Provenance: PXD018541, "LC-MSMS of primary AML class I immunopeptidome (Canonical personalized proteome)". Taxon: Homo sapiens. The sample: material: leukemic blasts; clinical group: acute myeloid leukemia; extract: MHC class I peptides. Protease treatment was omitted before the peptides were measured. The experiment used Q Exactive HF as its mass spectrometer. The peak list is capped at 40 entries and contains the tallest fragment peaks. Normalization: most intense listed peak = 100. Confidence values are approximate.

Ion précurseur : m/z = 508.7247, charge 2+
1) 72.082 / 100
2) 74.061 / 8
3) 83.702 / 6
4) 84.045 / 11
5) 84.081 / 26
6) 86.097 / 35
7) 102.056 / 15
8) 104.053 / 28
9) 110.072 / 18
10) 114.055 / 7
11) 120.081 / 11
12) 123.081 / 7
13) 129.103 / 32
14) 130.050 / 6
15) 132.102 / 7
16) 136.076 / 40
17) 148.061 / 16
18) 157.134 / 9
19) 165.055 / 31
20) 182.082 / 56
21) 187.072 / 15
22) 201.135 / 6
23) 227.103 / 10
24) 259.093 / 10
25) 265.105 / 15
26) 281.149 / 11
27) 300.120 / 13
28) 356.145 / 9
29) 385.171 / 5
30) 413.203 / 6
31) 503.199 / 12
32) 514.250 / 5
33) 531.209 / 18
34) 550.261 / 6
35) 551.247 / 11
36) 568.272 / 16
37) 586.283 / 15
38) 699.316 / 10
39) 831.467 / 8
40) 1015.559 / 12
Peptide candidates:
  (+42.01)-AGELTPEEE (confidence 0.99)
Mass error: +0.3 ppm; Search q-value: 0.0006; Protein match: Calmodulin-like protein 5 (CALML5, Q9NZT1); Position in protein: 2-10; Species: Homo sapiens; Neutral mass: 1015.435 Da
Fragment ions:
74.061: imm T
84.045: imm E-H2O
86.097: imm L/I
102.056: imm E
114.055: b1
130.050: y1-H2O
148.061: y1
259.093: y2-H2O
300.120: b3
413.203: b4
503.199: y4
514.250: b5
699.316: y6-H2O